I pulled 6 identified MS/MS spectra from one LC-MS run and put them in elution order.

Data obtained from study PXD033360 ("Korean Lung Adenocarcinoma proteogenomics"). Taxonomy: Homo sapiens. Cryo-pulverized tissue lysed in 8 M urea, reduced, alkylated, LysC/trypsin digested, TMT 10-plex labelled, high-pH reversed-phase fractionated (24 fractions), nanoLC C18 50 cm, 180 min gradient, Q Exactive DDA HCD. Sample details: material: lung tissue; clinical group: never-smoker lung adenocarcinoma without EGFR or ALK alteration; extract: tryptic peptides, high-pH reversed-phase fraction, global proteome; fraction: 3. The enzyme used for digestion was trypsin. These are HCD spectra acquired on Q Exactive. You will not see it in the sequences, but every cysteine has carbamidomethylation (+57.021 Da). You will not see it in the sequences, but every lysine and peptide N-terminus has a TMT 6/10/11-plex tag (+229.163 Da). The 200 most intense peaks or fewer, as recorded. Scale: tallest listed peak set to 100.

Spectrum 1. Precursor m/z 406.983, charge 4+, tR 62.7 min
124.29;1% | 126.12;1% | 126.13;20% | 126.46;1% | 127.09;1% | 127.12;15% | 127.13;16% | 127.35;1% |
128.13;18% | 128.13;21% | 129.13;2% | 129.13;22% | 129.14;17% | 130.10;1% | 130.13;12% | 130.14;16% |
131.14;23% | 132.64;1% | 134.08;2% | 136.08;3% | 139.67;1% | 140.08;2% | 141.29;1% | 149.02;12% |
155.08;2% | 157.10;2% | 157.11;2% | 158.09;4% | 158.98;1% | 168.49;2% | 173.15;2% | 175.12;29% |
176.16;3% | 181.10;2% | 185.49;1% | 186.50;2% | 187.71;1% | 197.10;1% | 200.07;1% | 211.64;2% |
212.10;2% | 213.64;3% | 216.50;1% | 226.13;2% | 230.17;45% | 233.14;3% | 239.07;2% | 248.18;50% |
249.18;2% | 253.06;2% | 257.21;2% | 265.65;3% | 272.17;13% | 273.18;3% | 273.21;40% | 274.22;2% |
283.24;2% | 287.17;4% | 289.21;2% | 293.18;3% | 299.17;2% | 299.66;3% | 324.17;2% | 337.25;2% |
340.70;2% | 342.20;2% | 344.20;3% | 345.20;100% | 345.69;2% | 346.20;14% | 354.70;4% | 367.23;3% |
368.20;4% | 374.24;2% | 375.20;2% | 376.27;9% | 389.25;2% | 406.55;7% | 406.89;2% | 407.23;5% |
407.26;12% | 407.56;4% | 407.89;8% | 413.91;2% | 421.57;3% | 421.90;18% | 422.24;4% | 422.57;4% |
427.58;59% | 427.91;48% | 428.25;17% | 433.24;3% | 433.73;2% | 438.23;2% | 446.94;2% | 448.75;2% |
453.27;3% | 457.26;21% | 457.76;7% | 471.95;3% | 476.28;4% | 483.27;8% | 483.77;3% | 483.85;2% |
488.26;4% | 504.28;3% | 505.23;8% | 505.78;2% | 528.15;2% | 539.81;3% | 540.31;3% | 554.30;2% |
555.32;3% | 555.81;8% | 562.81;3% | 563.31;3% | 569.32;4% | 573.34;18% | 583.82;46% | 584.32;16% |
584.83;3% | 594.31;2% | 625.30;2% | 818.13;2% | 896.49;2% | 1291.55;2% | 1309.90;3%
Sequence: DPGGRPSRPSTLR
Match confidence: 99%
Mods: only the fixed ones
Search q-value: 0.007
Order taken from the database: P2-R5, P6-S7, T11-L12
Identified fragments: 345.20 [b1]; 427.58 [y12+++]; 427.91 [y12+++ iso1]; 583.82 [y11-NH3++]; 230.17 [whole tag]; 175.12 [y1]; 131.14 [tag reporter]; 129.13 [tag reporter]; 457.26 [y8++]; 128.13 [tag reporter]; 126.13 [tag reporter]; 573.34 [y5]; 128.13 [tag reporter]; 129.14 [tag reporter]; 428.25 [y12+++ iso2]; 127.13 [tag reporter]; 130.14 [tag reporter]; 584.32 [y11-NH3++ iso1]; 127.12 [tag reporter]; 346.20 [b1 iso1]; 130.13 [tag reporter]; 457.76 [y8++ iso1]; 158.09 [y1-NH3]; 476.28 [y4]; 287.17 [y5++]; 368.20 [internal PGGR]; 584.83 [y11-NH3++ iso2]; 212.10 [internal PGG]; 389.25 [y3]; 448.75 [b7++]; 157.11 [y1-H2O]; 129.13 [tag reporter]; 155.08 [internal PG]; 127.09 [internal PG-CO]; 126.12 [tag reporter]

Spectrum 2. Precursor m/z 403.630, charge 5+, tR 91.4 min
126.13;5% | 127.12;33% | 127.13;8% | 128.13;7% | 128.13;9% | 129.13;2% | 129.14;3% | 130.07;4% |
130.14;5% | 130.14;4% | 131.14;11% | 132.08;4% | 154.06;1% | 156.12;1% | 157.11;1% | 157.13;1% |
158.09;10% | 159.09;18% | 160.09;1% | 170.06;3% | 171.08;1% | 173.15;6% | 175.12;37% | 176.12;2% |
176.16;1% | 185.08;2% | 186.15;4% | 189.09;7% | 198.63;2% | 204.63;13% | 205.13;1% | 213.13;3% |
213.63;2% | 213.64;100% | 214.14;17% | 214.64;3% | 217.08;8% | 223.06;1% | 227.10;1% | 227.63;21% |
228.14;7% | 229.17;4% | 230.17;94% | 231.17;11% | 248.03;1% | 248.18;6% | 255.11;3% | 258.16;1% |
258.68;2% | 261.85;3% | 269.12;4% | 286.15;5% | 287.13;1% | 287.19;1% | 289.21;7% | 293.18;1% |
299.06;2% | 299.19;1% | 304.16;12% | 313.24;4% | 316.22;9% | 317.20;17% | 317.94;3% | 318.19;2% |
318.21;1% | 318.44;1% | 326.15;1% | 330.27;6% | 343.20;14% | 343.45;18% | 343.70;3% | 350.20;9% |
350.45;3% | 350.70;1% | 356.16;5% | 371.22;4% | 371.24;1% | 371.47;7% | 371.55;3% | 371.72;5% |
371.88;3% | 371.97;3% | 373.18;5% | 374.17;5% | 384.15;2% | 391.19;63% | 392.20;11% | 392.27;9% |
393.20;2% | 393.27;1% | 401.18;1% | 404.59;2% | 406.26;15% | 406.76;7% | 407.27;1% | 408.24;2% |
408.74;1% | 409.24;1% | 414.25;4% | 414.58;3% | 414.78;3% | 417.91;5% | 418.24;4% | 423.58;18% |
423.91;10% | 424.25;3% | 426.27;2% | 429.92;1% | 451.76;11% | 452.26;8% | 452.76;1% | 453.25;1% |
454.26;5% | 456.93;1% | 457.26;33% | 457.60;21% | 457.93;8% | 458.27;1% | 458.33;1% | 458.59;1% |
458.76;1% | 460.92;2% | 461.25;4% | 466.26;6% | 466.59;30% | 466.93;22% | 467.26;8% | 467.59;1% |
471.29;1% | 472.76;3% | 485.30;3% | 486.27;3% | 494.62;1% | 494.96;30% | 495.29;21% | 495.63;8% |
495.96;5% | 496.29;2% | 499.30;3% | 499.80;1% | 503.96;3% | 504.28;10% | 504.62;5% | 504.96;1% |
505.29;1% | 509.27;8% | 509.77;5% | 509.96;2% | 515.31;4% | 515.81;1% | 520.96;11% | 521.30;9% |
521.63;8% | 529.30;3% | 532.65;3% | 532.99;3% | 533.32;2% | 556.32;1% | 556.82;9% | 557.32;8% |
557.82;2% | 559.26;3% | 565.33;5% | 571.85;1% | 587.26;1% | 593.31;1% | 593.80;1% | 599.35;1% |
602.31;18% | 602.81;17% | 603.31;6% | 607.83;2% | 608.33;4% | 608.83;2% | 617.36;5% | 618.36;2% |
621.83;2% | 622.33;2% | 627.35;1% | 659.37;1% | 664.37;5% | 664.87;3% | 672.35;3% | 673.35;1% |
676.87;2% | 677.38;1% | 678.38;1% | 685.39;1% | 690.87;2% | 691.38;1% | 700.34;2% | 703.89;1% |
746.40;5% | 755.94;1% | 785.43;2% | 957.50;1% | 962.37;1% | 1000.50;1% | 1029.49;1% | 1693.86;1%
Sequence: SHKWDRELISER
Match confidence: 99%
Mods: only the fixed ones
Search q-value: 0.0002
Order taken from the database: none
Identified fragments: 230.17 [whole tag]; 391.19 [y3]; 175.12 [y1]; 127.12 [tag reporter]; 466.59 [b7+++]; 466.93 [b7+++ iso1]; 227.63 [b2++]; 423.58 [b6+++]; 602.31 [y9++]; 159.09 [imm. W]; 602.81 [y9++ iso1]; 317.20 [b1]; 406.26 [b3++]; 304.16 [y2]; 451.76 [y7++]; 520.96 [y10+++]; 131.14 [tag reporter]; 392.20 [y3 iso1]; 231.17 [whole tag iso1]; 158.09 [y1-NH3]; 504.28 [y4]; 423.91 [b6+++ iso1]; 521.30 [y10+++ iso1]; 128.13 [tag reporter]; 556.82 [b5++]; 467.26 [b7+++ iso2]; 217.08 [internal SE]; 509.27 [y8++]; 452.26 [y7++ iso1]; 557.32 [b5++ iso1]; 521.63 [y10+++ iso2]; 127.13 [tag reporter]; 406.76 [b3++ iso1]; 128.13 [tag reporter]; 189.09 [internal SE-CO]; 228.14 [b2++ iso1]; 289.21 [a1]; 603.31 [y9++ iso2]; 617.36 [y5]; 130.14 [tag reporter]; 126.13 [tag reporter]; 454.26 [b2]; 286.15 [y2-H2O]; 374.17 [y3-NH3]; 373.18 [y3-H2O]; 746.40 [y6]; 509.77 [y8++ iso1]; 130.14 [tag reporter]; 424.25 [b6+++ iso2]; 371.55 [b5+++]; 371.88 [b5+++ iso1]; 486.27 [y4-H2O]; 499.30 [b4++]; 129.14 [tag reporter]; 176.12 [y1 iso1]; 426.27 [a2]; 393.20 [y3 iso2]; 690.87 [b7-NH3++]; 557.82 [b5++ iso2]; 618.36 [y5 iso1]; 129.13 [tag reporter]; 593.80 [y9-H2O++ iso1]; 505.29 [y4 iso1]; 401.18 [internal DRE]; 318.21 [b1 iso1]; 452.76 [y7++ iso2]; 287.13 [y2-NH3]; 599.35 [y5-H2O]; 157.11 [y1-H2O]; 659.37 [internal KWD]; 691.38 [b7-NH3++ iso1]; 407.27 [b3++ iso2]; 499.80 [b4++ iso1]; 467.59 [b7+++ iso3]; 587.26 [internal WDRE]; 160.09 [imm. W iso1]; 1000.50 [y8-NH3]; 593.31 [y9-H2O++]

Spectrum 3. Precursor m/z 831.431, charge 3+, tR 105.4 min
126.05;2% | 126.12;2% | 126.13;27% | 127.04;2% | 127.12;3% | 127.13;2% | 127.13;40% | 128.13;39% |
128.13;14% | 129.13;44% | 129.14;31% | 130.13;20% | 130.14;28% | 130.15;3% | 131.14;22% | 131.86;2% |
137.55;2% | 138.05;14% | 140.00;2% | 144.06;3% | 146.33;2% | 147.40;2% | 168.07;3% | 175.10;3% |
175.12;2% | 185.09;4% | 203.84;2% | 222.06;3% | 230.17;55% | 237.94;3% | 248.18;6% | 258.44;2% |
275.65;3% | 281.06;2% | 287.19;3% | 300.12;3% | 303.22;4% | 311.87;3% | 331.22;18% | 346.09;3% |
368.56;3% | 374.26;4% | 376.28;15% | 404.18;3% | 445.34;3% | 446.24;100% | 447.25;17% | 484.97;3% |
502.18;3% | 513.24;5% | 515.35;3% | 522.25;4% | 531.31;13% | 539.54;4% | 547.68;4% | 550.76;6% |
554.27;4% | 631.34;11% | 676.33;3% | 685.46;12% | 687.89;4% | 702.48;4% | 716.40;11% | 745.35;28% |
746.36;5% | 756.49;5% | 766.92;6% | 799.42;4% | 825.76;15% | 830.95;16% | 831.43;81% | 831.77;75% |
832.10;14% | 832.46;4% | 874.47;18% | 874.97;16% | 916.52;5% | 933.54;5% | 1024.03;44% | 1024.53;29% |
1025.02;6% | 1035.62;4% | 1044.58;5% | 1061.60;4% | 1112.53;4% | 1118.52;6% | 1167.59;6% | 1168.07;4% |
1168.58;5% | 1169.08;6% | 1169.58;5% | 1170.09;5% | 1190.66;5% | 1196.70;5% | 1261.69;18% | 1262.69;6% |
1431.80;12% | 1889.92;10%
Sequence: TDPSDSQTGLAEQCAGIRK
Match confidence: 99%
Mods: only the fixed ones
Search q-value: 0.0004
Order taken from the database: P3-D5, S6-Q7, C14-A15, G16-R18
Identified fragments: 446.24 [b2]; 831.43 [precursor+++]; 831.77 [precursor+++ iso1]; 230.17 [whole tag]; 1024.03 [y17++]; 129.13 [tag reporter]; 127.13 [tag reporter]; 128.13 [tag reporter]; 129.14 [tag reporter]; 1024.53 [y17++ iso1]; 130.14 [tag reporter]; 745.35 [b5]; 126.13 [tag reporter]; 131.14 [tag reporter]; 130.13 [tag reporter]; 1261.69 [y9]; 331.22 [b1]; 874.47 [y14++]; 447.25 [b2 iso1]; 874.97 [y14++ iso1]; 825.76 [precursor-NH3+++]; 376.28 [y1]; 128.13 [tag reporter]; 832.10 [precursor+++ iso2]; 531.31 [y7++]; 685.46 [y4-NH3]; 1431.80 [y11]; 716.40 [y11++]; 631.34 [y9++]; 1118.52 [b9]; 1025.02 [y17++ iso2]; 766.92 [y12++]; 1262.69 [y9 iso1]; 933.54 [y6]; 746.36 [b5 iso1]; 1044.58 [y7-NH3]; 916.52 [y6-NH3]; 1190.66 [y8]; 756.49 [y5-NH3]; 1061.60 [y7]; 702.48 [y4]; 185.09 [internal PS]; 687.89 [y10++]; 303.22 [a1]; 130.15 [tag reporter]; 515.35 [y2-NH3]; 300.12 [internal DPS]; 127.12 [tag reporter]; 127.13 [tag reporter]; 126.12 [tag reporter]

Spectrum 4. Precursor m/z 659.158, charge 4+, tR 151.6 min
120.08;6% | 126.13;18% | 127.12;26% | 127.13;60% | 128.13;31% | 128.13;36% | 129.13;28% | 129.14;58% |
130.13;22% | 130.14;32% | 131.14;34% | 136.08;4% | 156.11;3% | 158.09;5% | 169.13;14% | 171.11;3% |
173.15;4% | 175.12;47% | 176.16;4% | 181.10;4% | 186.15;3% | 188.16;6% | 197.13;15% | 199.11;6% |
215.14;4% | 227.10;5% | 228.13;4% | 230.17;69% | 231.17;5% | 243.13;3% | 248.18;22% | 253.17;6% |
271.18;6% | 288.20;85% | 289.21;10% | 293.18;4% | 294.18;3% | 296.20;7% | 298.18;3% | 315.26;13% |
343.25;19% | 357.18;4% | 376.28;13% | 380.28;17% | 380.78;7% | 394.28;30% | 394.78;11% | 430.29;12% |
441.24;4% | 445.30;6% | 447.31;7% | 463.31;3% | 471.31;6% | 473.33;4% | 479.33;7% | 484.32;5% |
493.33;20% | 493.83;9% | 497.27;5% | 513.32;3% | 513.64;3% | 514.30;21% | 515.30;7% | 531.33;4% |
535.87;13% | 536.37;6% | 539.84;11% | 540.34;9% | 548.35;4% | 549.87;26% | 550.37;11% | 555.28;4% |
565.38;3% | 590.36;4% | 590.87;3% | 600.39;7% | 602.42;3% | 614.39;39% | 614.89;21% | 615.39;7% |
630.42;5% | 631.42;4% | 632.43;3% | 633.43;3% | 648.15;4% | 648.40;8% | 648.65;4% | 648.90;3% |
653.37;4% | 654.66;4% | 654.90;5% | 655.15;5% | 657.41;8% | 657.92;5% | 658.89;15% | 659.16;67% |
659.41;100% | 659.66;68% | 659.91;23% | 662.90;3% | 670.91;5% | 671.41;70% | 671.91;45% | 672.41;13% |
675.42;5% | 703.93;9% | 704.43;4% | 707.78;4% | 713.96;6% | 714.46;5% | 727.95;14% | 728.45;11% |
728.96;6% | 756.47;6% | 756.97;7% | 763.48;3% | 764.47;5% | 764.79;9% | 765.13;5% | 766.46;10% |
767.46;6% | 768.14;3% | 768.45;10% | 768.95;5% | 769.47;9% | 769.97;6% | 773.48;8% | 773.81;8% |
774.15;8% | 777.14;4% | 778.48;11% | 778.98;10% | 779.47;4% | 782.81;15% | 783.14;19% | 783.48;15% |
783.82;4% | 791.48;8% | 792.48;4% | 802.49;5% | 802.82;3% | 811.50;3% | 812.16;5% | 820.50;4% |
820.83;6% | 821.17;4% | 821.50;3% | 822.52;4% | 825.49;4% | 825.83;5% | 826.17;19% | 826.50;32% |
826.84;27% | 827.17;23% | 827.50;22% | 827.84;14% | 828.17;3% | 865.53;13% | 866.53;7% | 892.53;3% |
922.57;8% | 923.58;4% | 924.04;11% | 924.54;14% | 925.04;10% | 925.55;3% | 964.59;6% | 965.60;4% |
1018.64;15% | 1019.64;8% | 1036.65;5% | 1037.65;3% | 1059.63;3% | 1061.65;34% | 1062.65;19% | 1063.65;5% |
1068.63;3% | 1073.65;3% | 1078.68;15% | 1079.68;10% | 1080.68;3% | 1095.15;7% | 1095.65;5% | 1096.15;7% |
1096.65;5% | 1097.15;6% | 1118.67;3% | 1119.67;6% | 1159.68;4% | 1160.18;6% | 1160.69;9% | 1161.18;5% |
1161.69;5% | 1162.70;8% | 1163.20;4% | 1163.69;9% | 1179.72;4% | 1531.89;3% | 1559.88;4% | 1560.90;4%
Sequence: LSKPTLENLTPVVLRPEIR
Match confidence: 99%
Mods: only the fixed ones
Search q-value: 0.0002
Order taken from the database: P4-T5, P11-R15, P16-E17
Identified fragments: 659.41 [precursor++++ iso1]; 288.20 [y2]; 671.41 [b8++]; 230.17 [whole tag]; 659.66 [precursor++++ iso2]; 659.16 [precursor++++]; 127.13 [tag reporter]; 129.14 [tag reporter]; 175.12 [y1]; 671.91 [b8++ iso1]; 614.39 [b7++]; 128.13 [tag reporter]; 1061.65 [y9-NH3]; 131.14 [tag reporter]; 130.14 [tag reporter]; 128.13 [tag reporter]; 394.28 [b3++]; 129.13 [tag reporter]; 127.12 [tag reporter]; 549.87 [b6++]; 659.91 [precursor++++ iso3]; 130.13 [tag reporter]; 614.89 [b7++ iso1]; 514.30 [y4]; 493.33 [b5++]; 343.25 [b1]; 783.14 [b17+++ iso1]; 1062.65 [y9-NH3 iso1]; 126.13 [tag reporter]; 197.13 [internal PV]; 783.48 [b17+++ iso2]; 1078.68 [y9]; 782.81 [b17+++]; 169.13 [internal PV-CO]; 924.54 [y16++ iso1]; 727.95 [b9++]; 315.26 [a1]; 672.41 [b8++ iso2]; 865.53 [y7-NH3]; 430.29 [b2]; 728.45 [b9++ iso1]; 778.48 [b10++]; 924.04 [y16++]; 550.37 [b6++ iso1]; 539.84 [y9++]; 394.78 [b3++ iso1]; 766.46 [y6-NH3]; 1079.68 [y9 iso1]; 778.98 [b10++ iso1]; 289.21 [y2 iso1]; 925.04 [y16++ iso2]; 768.45 [y13++]; 493.83 [b5++ iso1]; 703.93 [y12++]; 769.47 [b10-H2O++]; 540.34 [y9++ iso1]; 1163.69 [y10-NH3 iso1]; 1162.70 [y10-NH3]; 866.53 [y7-NH3 iso1]; 515.30 [y4 iso1]; 615.39 [b7++ iso2]; 296.20 [internal PVV]; 769.97 [b10-H2O++ iso1]; 964.59 [y8-NH3]; 445.30 [internal SK]; 199.11 [internal PT]; 820.83 [b18+++ iso1]; 271.18 [y2-NH3]; 728.96 [b9++ iso2]; 767.46 [y6-NH3 iso1]; 1063.65 [y9-NH3 iso2]; 158.09 [y1-NH3]; 655.15 [precursor-NH3++++ iso1]; 231.17 [whole tag iso1]; 227.10 [internal PE]; 654.90 [precursor-NH3++++]; 484.32 [b5-H2O++]; 768.95 [y13++ iso1]; 497.27 [y4-NH3]; 653.37 [y5-NH3]; 821.17 [b18+++ iso2]; 820.50 [b18+++]; 441.24 [internal PTLE]; 531.33 [y9-NH3++]; 590.36 [y10++]; 654.66 [precursor-H2O++++]; 704.43 [y12++ iso1]; 215.14 [internal TL]; 181.10 [internal PT-H2O]; 555.28 [internal PTLEN]; 1179.72 [y10]; 228.13 [internal NL]; 965.60 [y8-NH3 iso1]; 783.82 [b17+++ iso3]; 357.18 [internal LEN]; 1080.68 [y9 iso2]; 171.11 [internal PT-CO]; 298.18 [internal TPV]; 821.50 [b18+++ iso3]; 243.13 [internal LE]; 662.90 [b8-NH3++]; 925.55 [y16++ iso3]; 565.38 [internal PVVLR]; 590.87 [y10++ iso1]

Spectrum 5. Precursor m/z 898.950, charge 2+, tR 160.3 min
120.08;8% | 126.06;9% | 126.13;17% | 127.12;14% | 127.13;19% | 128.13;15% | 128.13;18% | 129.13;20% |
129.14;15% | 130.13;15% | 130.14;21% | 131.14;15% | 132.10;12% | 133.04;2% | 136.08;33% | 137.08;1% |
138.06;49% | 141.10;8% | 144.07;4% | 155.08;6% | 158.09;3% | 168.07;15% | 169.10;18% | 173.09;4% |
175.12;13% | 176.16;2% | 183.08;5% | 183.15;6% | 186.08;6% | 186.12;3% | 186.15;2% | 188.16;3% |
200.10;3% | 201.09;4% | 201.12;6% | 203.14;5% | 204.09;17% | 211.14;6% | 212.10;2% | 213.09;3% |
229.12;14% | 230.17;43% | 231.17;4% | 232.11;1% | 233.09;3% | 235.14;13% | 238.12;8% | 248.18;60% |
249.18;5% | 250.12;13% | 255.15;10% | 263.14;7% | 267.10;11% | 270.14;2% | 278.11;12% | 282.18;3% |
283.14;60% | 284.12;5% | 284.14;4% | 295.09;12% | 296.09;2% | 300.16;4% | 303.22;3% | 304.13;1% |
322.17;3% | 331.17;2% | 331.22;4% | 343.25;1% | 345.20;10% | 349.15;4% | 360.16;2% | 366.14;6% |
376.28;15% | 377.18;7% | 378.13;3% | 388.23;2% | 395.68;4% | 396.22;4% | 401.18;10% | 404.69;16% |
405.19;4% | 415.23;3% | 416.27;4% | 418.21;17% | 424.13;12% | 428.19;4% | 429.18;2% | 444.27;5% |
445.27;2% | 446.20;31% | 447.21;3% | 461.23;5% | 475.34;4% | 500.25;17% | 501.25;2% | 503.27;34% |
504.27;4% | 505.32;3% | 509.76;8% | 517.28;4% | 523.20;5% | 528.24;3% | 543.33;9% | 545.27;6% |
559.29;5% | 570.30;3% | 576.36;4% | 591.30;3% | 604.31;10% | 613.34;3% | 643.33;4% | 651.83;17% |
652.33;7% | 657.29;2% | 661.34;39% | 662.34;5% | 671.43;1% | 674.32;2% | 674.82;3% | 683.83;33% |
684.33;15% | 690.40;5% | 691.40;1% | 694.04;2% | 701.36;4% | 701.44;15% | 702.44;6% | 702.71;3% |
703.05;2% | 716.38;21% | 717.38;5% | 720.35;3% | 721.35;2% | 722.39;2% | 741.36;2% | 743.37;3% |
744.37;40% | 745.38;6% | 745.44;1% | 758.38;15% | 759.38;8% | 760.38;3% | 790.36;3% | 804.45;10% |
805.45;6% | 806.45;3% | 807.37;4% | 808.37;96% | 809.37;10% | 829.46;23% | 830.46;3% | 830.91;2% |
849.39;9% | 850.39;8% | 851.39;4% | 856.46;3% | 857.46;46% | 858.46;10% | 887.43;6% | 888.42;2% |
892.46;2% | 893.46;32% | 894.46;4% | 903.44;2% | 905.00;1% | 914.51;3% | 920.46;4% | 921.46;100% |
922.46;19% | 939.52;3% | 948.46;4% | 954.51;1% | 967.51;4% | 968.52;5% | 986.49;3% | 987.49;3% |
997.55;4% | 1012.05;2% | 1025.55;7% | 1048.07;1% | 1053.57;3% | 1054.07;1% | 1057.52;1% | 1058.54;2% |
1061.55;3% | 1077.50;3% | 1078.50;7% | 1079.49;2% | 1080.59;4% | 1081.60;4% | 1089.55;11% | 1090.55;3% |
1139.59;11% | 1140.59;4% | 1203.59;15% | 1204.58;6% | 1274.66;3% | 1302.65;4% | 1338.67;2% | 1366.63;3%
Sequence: TGDTGM(ox)LPANYVEAI
Match confidence: 99%
Mods: oxidation on M6
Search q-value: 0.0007
Order taken from the database: G2-D3, P8-A9, Y11-E13
Identified fragments: 921.46 [b7]; 808.37 [b6]; 283.14 [internal PAN]; 857.46 [b7-CH4SO]; 230.17 [whole tag]; 744.37 [b6-CH4SO]; 661.34 [b5]; 503.27 [b3]; 136.08 [imm. Y]; 893.46 [a7]; 446.20 [internal PANY]; 130.14 [tag reporter]; 129.13 [tag reporter]; 127.13 [tag reporter]; 922.46 [b7 iso1]; 128.13 [tag reporter]; 126.13 [tag reporter]; 1203.59 [b10]; 128.13 [tag reporter]; 131.14 [tag reporter]; 130.13 [tag reporter]; 129.14 [tag reporter]; 127.12 [tag reporter]; 132.10 [y1]; 1139.59 [b10-CH4SO]; 1089.55 [b9]; 604.31 [b4]; 809.37 [b6 iso1]; 858.46 [b7-CH4SO iso1]; 1025.55 [b9-CH4SO]; 377.18 [internal NYV]; 745.38 [b6-CH4SO iso1]; 1204.58 [b10 iso1]; 545.27 [internal PANYV]; 203.14 [y2]; 662.34 [b5 iso1]; 331.22 [b1]; 504.27 [b3 iso1]; 300.16 [internal VEA]; 231.17 [whole tag iso1]; 643.33 [b5-H2O]; 284.14 [internal PAN iso1]; 349.15 [internal ANY]; 894.46 [a7 iso1]; 1140.59 [b10-CH4SO iso1]; 396.22 [internal LPAN]; 1302.65 [b11-CH4SO]; 790.36 [b6-H2O]; 1061.55 [a9]; 303.22 [a1]; 447.21 [internal PANY iso1]; 1090.55 [b9 iso1]; 282.18 [internal LPA]; 903.44 [b7-H2O]; 674.32 [internal PANYVE]; 954.51 [b8-CH4SO]; 137.08 [imm. Y iso1]

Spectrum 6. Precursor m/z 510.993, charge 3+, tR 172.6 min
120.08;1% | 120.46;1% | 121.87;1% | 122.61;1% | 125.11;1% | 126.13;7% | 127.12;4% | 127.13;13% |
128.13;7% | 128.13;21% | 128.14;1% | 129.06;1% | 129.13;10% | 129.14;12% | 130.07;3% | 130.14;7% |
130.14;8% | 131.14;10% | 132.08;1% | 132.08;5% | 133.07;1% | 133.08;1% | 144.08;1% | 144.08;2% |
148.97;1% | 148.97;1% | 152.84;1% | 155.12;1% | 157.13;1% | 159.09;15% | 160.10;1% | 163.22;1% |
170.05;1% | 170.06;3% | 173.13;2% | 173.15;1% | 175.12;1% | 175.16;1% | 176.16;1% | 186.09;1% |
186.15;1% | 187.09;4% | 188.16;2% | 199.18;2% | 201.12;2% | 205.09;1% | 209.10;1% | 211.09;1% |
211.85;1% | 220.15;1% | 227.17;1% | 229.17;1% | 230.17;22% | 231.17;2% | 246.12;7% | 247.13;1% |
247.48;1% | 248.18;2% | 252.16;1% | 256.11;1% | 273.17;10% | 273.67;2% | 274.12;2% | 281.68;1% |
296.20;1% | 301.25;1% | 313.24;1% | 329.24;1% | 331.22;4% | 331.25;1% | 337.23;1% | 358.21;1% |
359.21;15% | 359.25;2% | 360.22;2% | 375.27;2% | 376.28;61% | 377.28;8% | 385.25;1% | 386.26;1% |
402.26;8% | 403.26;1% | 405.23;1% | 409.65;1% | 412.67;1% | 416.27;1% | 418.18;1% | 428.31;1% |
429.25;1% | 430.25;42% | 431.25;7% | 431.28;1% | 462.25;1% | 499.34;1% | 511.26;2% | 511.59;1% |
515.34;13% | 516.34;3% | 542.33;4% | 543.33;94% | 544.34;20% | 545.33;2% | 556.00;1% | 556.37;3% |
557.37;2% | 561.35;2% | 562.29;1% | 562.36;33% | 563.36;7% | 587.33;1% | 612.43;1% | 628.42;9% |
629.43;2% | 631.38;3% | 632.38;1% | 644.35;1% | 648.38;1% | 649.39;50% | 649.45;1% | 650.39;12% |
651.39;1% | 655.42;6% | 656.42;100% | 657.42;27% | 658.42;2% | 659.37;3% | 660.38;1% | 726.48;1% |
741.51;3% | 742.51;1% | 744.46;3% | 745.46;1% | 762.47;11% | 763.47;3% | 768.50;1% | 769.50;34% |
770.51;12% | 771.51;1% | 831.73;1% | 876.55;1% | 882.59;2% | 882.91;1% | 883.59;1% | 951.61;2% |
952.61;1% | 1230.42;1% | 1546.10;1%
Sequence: EALLLLSWK
Match confidence: 99%
Mods: only the fixed ones
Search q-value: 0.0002
Order taken from the database: none
Identified fragments: 656.42 [b4]; 543.33 [b3]; 376.28 [y1]; 649.39 [y3]; 430.25 [b2]; 769.50 [b5]; 562.36 [y2]; 657.42 [b4 iso1]; 230.17 [whole tag]; 128.13 [tag reporter]; 544.34 [b3 iso1]; 359.21 [b1]; 159.09 [imm. W]; 515.34 [a3]; 127.13 [tag reporter]; 770.51 [b5 iso1]; 129.14 [tag reporter]; 650.39 [y3 iso1]; 762.47 [y4]; 131.14 [tag reporter]; 273.17 [y2-NH3++]; 129.13 [tag reporter]; 628.42 [a4]; 130.14 [tag reporter]; 377.28 [y1 iso1]; 402.26 [a2]; 563.36 [y2 iso1]; 128.13 [tag reporter]; 431.25 [b2 iso1]; 126.13 [tag reporter]; 130.14 [tag reporter]; 246.12 [internal SW-CO]; 331.22 [a1]; 127.12 [tag reporter]; 631.38 [y3-H2O]; 763.47 [y4 iso1]; 741.51 [a5]; 516.34 [a3 iso1]; 744.46 [y4-H2O]; 201.12 [internal LS]; 199.18 [internal LL-CO]; 629.43 [a4 iso1]; 274.12 [internal SW]; 173.13 [internal LS-CO]; 882.59 [b6]; 545.33 [y2-NH3]; 951.61 [b7-H2O]; 658.42 [b4 iso2]; 273.67 [y2-NH3++ iso1]; 231.17 [whole tag iso1]; 359.25 [y1-NH3]; 360.22 [b1 iso1]; 651.39 [y3 iso2]; 227.17 [internal LL]; 403.26 [a2 iso1]; 160.10 [imm. W iso1]; 745.46 [y4-H2O iso1]; 742.51 [a5 iso1]; 771.51 [b5 iso2]; 952.61 [b7-H2O iso1]; 883.59 [b6 iso1]; 256.11 [internal SW-H2O]; 632.38 [y3-H2O iso1]; 247.13 [internal SW-CO iso1]; 281.68 [y2++]; 128.14 [tag reporter]